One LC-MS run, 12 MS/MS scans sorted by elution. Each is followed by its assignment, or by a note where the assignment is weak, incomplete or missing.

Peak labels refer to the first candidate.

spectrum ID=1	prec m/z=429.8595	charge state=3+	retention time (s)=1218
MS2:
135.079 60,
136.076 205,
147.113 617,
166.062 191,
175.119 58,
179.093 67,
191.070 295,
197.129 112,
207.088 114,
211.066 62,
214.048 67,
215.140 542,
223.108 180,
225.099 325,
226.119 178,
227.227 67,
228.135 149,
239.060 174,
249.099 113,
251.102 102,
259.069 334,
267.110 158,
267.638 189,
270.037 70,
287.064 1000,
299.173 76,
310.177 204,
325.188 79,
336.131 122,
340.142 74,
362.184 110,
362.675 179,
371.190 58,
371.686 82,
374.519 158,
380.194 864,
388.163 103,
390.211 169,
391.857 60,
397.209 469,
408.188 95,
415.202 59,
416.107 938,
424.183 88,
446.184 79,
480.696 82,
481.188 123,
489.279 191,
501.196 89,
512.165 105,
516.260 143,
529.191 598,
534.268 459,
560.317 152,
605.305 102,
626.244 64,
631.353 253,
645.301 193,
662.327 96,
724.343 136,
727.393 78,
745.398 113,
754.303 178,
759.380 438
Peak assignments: y1+ +K = 147.113; y2+ +Y = 310.177; y3+ +S = 397.209; y4+ +H = 534.268; y4++ = 267.638; y5+ +Q = 662.327; y6+ +P = 759.380; y6++ = 380.194; b2+ +C[+45.9877]H = 287.064; b3+ +E = 416.107; b4+ +L = 529.191; b5+ +P = 626.244; b6+ +Q = 754.303; b7++ +H = 446.184; y4-H2O+ = 516.260; y5-NH3+ = 645.301; y6-H2O++ = 371.190; b8-H2O++ = 480.696; b8-NH3++ = 481.188; a2+ = 259.069; a4+ = 501.196; prec-NH3+++ = 424.183; internal-HS-H2O = 207.088; internal-SY-CO = 223.108; internal-HS = 225.099; internal-PQ = 226.119; internal-HE-H2O = 249.099; internal-SY = 251.102; internal-HE = 267.110; internal-HSY = 388.163; immonium Y = 136.076
Top candidate: C[+45.9877]HELPQHSYK, 0.90

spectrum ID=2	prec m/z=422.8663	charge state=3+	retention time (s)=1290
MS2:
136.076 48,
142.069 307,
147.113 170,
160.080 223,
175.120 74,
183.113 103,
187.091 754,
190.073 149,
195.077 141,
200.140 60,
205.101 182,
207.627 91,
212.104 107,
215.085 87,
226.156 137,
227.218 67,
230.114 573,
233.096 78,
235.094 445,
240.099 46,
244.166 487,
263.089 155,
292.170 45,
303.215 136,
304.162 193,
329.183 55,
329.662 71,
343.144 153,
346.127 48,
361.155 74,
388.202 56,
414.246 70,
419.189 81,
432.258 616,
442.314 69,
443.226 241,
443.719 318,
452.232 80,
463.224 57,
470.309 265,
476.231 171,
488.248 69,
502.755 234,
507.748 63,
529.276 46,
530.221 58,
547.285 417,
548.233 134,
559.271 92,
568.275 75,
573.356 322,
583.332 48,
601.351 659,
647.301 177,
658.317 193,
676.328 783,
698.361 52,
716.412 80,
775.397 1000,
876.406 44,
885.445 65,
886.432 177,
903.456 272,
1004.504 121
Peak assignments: y1+ +K = 147.113; y2+ +R = 303.215; y3+ +E = 432.258; y4+ +D = 547.285; y5+ +E = 676.328; y6+ +V = 775.397; y6++ = 388.202; y7+ +Q = 903.456; y7++ = 452.232; y8+ +T = 1004.504; y8++ = 502.755; y9++ +M = 568.275; b2+ +MM = 263.089; y3-H2O+ = 414.246; y3-H2O++ = 207.627; y4-H2O+ = 529.276; y5-H2O+ = 658.317; y5-H2O++ = 329.662; y7-H2O+ = 885.445; y7-NH3+ = 886.432; y7-H2O++ = 443.226; y7-NH3++ = 443.719; y9-H2O++ = 559.271; b3-H2O+ = 346.127; a2+ = 235.094; internal-MT-CO = 205.101; internal-TQ-H2O = 212.104; internal-MT-H2O = 215.085; internal-TQ = 230.114; internal-MT = 233.096; internal-TQV = 329.183; internal-MTQ-H2O = 343.144; internal-MTQ = 361.155; internal-EDER = 530.221
Top candidate: MMTQVEDERK, 0.99
Precursor error: +2.1 ppm
Intensity explained: 59%
Backbone bonds with an ion: 9 of 9

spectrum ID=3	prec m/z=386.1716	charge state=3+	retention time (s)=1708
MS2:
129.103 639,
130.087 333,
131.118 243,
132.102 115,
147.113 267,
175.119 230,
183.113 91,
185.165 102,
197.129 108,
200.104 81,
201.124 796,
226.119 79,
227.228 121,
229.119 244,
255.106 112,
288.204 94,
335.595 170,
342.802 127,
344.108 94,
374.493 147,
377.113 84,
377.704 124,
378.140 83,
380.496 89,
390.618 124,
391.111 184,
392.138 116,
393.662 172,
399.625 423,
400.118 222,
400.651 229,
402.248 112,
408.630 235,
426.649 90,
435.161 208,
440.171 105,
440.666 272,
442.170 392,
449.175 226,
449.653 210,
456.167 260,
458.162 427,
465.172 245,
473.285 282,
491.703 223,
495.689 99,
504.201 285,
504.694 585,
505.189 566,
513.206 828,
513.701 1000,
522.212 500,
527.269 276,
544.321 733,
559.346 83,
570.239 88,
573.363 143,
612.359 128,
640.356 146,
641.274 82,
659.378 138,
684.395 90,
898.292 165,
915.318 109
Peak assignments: nothing assigned
Top candidate: no confident match

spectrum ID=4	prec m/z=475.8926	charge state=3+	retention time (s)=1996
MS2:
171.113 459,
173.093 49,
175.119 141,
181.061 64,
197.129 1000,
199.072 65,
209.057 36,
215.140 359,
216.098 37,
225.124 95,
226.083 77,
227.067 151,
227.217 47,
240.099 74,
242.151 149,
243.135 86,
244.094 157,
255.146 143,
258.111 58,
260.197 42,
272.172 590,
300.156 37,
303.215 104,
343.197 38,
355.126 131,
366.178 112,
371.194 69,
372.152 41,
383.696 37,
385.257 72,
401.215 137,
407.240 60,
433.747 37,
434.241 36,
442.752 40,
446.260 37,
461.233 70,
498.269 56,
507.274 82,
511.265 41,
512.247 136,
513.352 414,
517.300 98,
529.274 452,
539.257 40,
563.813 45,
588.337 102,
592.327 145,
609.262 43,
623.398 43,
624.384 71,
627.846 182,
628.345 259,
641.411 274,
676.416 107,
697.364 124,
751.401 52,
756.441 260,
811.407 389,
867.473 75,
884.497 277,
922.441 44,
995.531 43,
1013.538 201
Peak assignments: y1+ +R = 175.119; y2+ +P = 272.172; y3+ +E = 401.215; y4+ +Q = 529.274; y5+ +V = 628.345; y6+ +S[Dehydrated] = 697.364; y7+ +N = 811.407; b2+ +EI = 243.135; y2-NH3+ = 255.146; y4-H2O+ = 511.265; y4-NH3+ = 512.247; y8-NH3+ = 922.441; y8-H2O++ = 461.233; b2-H2O+ = 225.124; a2+ = 215.140
Top candidate: EIEDQNS[Dehydrated]VQEPR, 0.90
Precursor error: +2.0 ppm
Intensity explained: 34%
Backbone bonds with an ion: 8 of 11

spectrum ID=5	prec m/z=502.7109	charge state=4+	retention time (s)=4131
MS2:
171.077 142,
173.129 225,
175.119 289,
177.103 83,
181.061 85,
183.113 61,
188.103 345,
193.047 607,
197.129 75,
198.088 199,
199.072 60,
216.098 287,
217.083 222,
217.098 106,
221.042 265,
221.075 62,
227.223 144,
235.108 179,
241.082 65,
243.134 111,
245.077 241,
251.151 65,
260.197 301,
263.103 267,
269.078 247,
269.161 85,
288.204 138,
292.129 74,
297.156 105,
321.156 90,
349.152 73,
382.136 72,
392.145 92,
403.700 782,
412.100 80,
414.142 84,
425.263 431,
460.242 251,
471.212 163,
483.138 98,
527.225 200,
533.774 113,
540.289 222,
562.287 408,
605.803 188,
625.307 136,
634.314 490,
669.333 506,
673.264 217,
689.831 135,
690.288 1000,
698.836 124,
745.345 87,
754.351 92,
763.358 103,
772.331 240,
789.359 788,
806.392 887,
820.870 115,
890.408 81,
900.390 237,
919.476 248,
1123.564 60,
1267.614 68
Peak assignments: y1+ +R = 175.119; y2+ +L = 288.204; y3+ +H = 425.263; y4+ +D = 540.289; y5+ +E = 669.333; y6+ +H = 806.392; y6++ = 403.700; y7+ +I = 919.476; y7++ = 460.242; y8++ +F = 533.774; y9+ +G = 1123.564; y9++ = 562.287; y10++ +S = 605.803; y11+ +G = 1267.614; y11++ = 634.314; y12++ +E = 698.836; y13++ +E = 763.358; y14++ +D = 820.870; b2+ +AC[+45.9877] = 221.042; b4+ +FD = 483.138; y6-NH3+ = 789.359; y11-H2O++ = 625.307; y12-H2O++ = 689.831; y13-H2O++ = 754.351; a2+ = 193.047; internal-DE-CO = 217.083; internal-FD-CO = 235.108; internal-DE = 245.077; internal-IH = 251.151; internal-FD = 263.103; internal-SGF = 292.129; internal-GSGF = 349.152; internal-HED = 382.136; internal-FDE = 392.145; internal-C[+45.9877]FD = 412.100
Top candidate: AC[+45.9877]FDEEGSGFIHEDHLR, 0.90

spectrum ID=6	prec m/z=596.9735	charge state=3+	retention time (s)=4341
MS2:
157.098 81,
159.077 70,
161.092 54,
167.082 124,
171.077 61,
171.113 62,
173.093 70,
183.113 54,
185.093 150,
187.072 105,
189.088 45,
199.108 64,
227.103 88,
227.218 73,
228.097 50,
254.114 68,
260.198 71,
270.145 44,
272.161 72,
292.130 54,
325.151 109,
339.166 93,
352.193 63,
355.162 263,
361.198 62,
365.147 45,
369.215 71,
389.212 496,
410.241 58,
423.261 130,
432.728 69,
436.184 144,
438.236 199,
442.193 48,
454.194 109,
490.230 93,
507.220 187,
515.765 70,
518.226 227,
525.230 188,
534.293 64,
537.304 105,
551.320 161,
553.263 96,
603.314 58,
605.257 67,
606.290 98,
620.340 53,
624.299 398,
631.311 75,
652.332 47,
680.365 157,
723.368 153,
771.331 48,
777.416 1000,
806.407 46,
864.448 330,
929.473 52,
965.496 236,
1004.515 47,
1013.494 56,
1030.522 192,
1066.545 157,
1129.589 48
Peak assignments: y2+ +IK = 260.198; y3+ +Y = 423.261; y4+ +Q = 551.320; y5+ +E = 680.365; y6+ +P = 777.416; y6++ = 389.212; y7+ +S = 864.448; y7++ = 432.728; y8+ +T = 965.496; y9+ +T = 1066.545; b2+ +AD = 187.072; b5+ +SPT[Dehydrated] = 454.194; b6+ +A = 525.230; b7+ +V = 624.299; b8+ +V = 723.368; y4-NH3+ = 534.293; b5-H2O+ = 436.184; b6-H2O+ = 507.220; b7-H2O+ = 606.290; b9-H2O+ = 806.407; a2+ = 159.077; internal-SP-CO = 157.098; internal-TS-CO = 161.092; internal-SP-H2O = 167.082; internal-TS-H2O = 171.077; internal-AV = 171.113; internal-SP = 185.093; internal-TS = 189.088; internal-PE-CO = 199.108; internal-PE = 227.103; internal-QY = 292.130; internal-SPT[Dehydrated]A = 339.166; internal-PEQ = 355.162; internal-SPEQ = 442.193; internal-PEQY = 518.226; internal-PEQYI = 631.311
Top candidate: ADSPT[Dehydrated]AVVTTSPEQYIK, 0.55; or ADS[Dehydrated]PTAVVTTSPEQYIK, 0.30
Too few site-determining ions to place the modification firmly.

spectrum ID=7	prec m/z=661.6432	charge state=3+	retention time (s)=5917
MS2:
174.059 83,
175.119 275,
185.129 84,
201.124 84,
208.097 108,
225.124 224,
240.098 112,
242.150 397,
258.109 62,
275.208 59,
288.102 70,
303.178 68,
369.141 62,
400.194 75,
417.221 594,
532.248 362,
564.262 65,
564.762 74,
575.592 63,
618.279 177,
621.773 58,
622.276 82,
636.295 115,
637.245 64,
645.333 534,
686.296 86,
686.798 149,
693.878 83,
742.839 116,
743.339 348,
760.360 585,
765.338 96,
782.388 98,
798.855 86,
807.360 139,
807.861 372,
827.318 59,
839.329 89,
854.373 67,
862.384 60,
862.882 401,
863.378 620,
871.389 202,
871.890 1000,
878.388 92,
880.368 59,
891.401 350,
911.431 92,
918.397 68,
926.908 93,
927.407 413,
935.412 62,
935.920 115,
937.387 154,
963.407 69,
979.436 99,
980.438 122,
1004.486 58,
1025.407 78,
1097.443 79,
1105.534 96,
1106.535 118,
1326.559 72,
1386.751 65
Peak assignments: y1+ +R = 175.119; y2+ +Q = 303.178; y3+ +N = 417.221; y4+ +D = 532.248; y5+ +L = 645.333; y6+ +D = 760.360; y7+ +M = 891.401; y8+ +L = 1004.486; y9+ +T = 1105.534; y10++ +D[Cation:Na] = 621.773; y11++ +E = 686.296; y12++ +L = 742.839; y13++ +E = 807.360; y14++ +Q = 871.389; y15++ +Q = 935.412; b2+ +LQ = 242.150; b7+ = 878.388; b8+ +T = 979.436; y3-NH3+ = 400.194; y6-NH3+ = 743.339; y14-H2O++ = 862.384; y14-NH3++ = 862.882; y15-NH3++ = 926.908; b2-NH3+ = 225.124; internal-QE-H2O = 240.098; internal-QE = 258.109; y10++ M+1 = 622.276; y14-NH3++ M+1 = 863.378; y15++ M+1 = 935.920; b8+ M+1 = 980.438; y9+ M+1 = 1106.535
Top candidate: LQQELEDTLMDLDNQR + a sodium ion in place of a proton (+21.982 Da) (site open), 0.90

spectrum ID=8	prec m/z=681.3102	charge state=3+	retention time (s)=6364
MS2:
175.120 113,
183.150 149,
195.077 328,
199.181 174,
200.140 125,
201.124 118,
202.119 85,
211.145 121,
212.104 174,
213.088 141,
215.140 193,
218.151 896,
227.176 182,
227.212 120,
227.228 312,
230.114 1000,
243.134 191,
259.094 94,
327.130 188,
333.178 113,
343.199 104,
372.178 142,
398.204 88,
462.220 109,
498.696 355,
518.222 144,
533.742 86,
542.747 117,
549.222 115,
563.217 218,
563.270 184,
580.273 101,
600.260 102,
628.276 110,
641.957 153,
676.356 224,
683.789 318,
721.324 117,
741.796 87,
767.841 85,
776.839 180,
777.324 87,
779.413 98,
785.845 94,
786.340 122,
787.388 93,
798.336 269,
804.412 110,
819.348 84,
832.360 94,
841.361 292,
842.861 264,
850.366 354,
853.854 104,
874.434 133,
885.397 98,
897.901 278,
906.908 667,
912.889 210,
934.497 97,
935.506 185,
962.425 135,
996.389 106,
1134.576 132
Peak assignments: y2+ +AK = 218.151; y3+ +D = 333.178; y4+ +E = 462.220; y5+ +T = 563.270; y6+ +L = 676.356; y7+ +Q = 804.412; y10++ +D[Cation:Ca]EL = 600.260; y12++ +LE = 721.324; y13++ +E = 785.845; y14++ +E = 850.366; y15++ +L = 906.908; b2+ +TQ = 230.114; b3+ +L = 343.199; b8+ = 996.389; y2-H2O+ = 200.140; y2-NH3+ = 201.124; y7-NH3+ = 787.388; y13-H2O++ = 776.839; y14-H2O++ = 841.361; y15-H2O++ = 897.901; y16-NH3++ = 962.425; b2-H2O+ = 212.104; b2-NH3+ = 213.088; a2+ = 202.119; internal-LT = 215.140; internal-LE = 243.134; internal-EE = 259.094; internal-LEE = 372.178; y13++ M+1 = 786.340
Top candidate: TQLEELEDELQLTEDAK + a calcium ion in place of two protons (+37.947 Da) (site open), 0.90

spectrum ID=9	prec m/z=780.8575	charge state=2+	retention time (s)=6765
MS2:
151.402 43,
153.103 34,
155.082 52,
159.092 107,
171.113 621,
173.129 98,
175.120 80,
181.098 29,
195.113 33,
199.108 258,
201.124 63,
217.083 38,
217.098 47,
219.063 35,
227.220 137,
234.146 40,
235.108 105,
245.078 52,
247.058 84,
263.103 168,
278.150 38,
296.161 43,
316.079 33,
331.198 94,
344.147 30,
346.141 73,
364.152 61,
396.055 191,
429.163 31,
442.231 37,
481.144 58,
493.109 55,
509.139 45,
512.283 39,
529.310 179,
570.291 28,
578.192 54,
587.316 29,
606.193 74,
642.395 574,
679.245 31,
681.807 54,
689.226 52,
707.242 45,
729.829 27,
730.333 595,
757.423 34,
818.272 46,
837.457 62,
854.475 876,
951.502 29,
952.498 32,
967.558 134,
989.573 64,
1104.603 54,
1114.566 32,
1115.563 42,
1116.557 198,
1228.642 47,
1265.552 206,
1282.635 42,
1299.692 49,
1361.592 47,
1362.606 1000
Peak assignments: y1+ +R = 175.120; y5+ = 529.310; y6+ +I = 642.395; y7+ +D = 757.423; y8+ +P = 854.475; y9+ +L = 967.558; y10+ +C[+45.9877] = 1116.557; y11+ +C[+45.9877] = 1265.552; y12+ +P = 1362.606; y12++ = 681.807; y13++ +P = 730.333; b2+ +TP = 199.108; b3+ +P = 296.161; b6+ +C[+45.9877]C[+45.9877]L = 707.242; y5-NH3+ = 512.283; b2-H2O+ = 181.098; b3-H2O+ = 278.150; b6-H2O+ = 689.226; a2+ = 171.113; a6+ = 679.245; internal-PG = 155.082; internal-VT-CO = 173.129; internal-PP = 195.113; internal-VT = 201.124; internal-PC[+45.9877]-CO = 219.063; internal-PC[+45.9877] = 247.058; internal-PC[+45.9877]C[+45.9877] = 396.055; internal-PPC[+45.9877]C[+45.9877] = 493.109; internal-PC[+45.9877]C[+45.9877]L = 509.139; internal-PPC[+45.9877]C[+45.9877]L = 606.193
Top candidate: TPPC[+45.9877]C[+45.9877]LPDIPGVTR, 0.90

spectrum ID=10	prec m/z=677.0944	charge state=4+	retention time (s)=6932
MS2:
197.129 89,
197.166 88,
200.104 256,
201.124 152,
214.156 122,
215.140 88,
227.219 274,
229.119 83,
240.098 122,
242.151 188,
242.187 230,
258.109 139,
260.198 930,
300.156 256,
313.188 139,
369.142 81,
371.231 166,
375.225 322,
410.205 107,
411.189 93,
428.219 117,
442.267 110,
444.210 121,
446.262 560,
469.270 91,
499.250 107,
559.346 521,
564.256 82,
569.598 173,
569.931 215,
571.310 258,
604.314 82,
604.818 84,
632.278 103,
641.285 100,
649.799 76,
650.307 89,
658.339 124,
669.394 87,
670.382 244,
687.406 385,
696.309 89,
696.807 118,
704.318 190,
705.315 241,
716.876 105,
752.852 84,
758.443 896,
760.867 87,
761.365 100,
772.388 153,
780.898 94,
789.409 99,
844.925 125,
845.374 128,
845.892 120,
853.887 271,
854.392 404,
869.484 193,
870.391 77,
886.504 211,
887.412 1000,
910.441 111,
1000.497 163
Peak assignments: y2+ +LK = 260.198; y3+ +D = 375.225; y4+ +A = 446.262; y5+ +I = 559.346; y6+ +Q = 687.406; y7+ +A = 758.443; y8+ +Q = 886.504; y14++ = 789.409; b2+ +KL = 242.187; b3+ +E = 371.231; b4+ +A = 442.267; b5+ +E = 571.310; b6+ +S = 658.339; b7+ +N = 772.388; b8+ +D = 887.412; b8++ = 444.210; b9+ +L = 1000.497; b12++ +QE[Cation:Na]Q = 704.318; b13++ +I = 760.867; b16++ +ADL = 910.441; y6-H2O+ = 669.394; y6-NH3+ = 670.382; y14-NH3++ = 780.898; y15-NH3++ = 844.925; b8-NH3+ = 870.391; internal-QA = 200.104; internal-DL-CO = 201.124; internal-LQ-CO = 214.156; internal-DL = 229.119; internal-LQ = 242.151; internal-IAD = 300.156; internal-QIA = 313.188; b13++ M+1 = 761.365
Top candidate: KLEAESNDLQEQIADLQAQIADLK + a sodium ion in place of a proton (+21.982 Da) (site open), 0.90

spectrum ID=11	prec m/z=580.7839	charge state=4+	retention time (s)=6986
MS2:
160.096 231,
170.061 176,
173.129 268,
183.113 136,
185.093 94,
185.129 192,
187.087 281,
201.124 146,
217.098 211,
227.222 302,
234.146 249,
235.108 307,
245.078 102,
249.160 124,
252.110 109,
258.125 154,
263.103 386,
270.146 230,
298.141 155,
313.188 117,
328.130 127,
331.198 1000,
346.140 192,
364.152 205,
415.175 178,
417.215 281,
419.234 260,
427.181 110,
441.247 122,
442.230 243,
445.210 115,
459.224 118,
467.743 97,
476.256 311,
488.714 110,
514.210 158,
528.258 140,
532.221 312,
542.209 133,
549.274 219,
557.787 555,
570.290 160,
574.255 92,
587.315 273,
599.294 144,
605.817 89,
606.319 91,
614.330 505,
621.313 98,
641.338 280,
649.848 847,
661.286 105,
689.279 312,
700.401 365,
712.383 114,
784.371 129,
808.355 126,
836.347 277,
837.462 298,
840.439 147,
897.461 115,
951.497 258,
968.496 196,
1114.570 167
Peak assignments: y2+ +SK = 234.146; y3+ +P = 331.198; y5+ +QQ = 587.315; y6+ +I = 700.401; y7+ +H = 837.462; y7++ = 419.234; y8+ +N = 951.497; y8++ = 476.256; y9+ +Y = 1114.570; y9++ = 557.787; y10++ +L = 614.330; y11++ +A = 649.848; b2+ +FD = 263.103; b3+ +T[Dehydrated] = 346.140; b4+ +V = 445.210; b5+ +E = 574.255; b6+ +D = 689.279; b7+ +F = 836.347; y3-H2O+ = 313.188; y4-H2O+ = 441.247; y4-NH3+ = 442.230; y5-NH3+ = 570.290; y8-NH3++ = 467.743; y9-NH3++ = 549.274; y10-NH3++ = 605.817; y11-NH3++ = 641.338; b3-H2O+ = 328.130; a2+ = 235.108; a4+ = 417.215; a6+ = 661.286; a7+ = 808.355; internal-T[Dehydrated]V = 183.113; internal-PS = 185.093; internal-AL = 185.129; internal-ED = 245.078; internal-NH = 252.110; internal-WA = 258.125; internal-DT[Dehydrated]V = 298.141; internal-YNH = 415.175; internal-DT[Dehydrated]VE = 427.181; internal-LYNH = 528.258; y10-NH3++ M+1 = 606.319
Top candidate: FDT[Dehydrated]VEDFWALYNHIQQPSK, 0.45; or FDTVE[Dehydrated]DFWALYNHIQQPSK, 0.30; or FDTVED[Dehydrated]FWALYNHIQQPSK, 0.15
Too few site-determining ions to place the modification firmly.

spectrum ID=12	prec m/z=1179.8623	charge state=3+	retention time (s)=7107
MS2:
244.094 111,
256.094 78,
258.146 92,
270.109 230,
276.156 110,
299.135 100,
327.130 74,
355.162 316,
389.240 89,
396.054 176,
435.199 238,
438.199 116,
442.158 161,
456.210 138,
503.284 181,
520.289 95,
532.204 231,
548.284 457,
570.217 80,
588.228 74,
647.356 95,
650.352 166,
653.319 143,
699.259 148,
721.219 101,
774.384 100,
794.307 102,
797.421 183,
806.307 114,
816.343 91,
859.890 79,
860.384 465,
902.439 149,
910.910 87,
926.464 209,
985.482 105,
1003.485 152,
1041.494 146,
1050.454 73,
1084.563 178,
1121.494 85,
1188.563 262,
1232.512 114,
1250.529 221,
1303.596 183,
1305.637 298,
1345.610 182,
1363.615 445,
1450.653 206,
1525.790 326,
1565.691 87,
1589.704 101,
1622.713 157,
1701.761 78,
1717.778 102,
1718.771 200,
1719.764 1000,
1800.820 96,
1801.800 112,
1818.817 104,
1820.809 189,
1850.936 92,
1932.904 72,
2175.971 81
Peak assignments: y2+ +EK = 276.156; y3+ +L = 389.240; y4+ +N = 503.284; y5+ +F = 650.352; y6+ +F = 797.421; y7+ +E = 926.464; y8+ +N[Deamidated] = 1041.494; y9+ +F = 1188.563; y10+ +D = 1303.596; y11+ +F = 1450.653; y12+ +D = 1565.691; y13+ +G = 1622.713; y14+ +P = 1719.764; y14++ = 860.384; y15+ +T = 1820.809; y15++ = 910.910; b6+ = 588.228; b8+ +EV = 816.343; b10+ +PH = 1050.454; b11+ +A = 1121.494; b12+ +E = 1250.529; b13+ +L = 1363.615; b15+ +PE = 1589.704; b16+ +Q = 1717.778; b17+ +T = 1818.817; y2-H2O+ = 258.146; y14-H2O+ = 1701.761; b3-H2O+ = 256.094; b4-H2O+ = 327.130; b5-H2O+ = 442.158; b6-H2O+ = 570.217; b7-H2O+ = 699.259; b12-H2O+ = 1232.512; b13-H2O+ = 1345.610; b17-H2O+ = 1800.820; b17-NH3+ = 1801.800; internal-DQ = 244.094; internal-PGD = 270.109; internal-PEQ = 355.162; internal-PHAE = 435.199; internal-PEQT = 456.210; internal-PGDFD = 532.204; internal-PHAEL = 548.284; b16+ M+1 = 1718.771
Top candidate: ESGADQEVPHAELPEQTPGDFDFN[Deamidated]EFFNLEK, 0.99
Precursor error: +3.4 ppm
Intensity explained: 75%
Backbone bonds with an ion: 21 of 30

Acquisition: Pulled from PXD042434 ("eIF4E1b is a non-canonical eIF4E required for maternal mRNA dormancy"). The biological source of the sample is Danio rerio. The peptides result from digestion with trypsin. Fragmentation by HCD.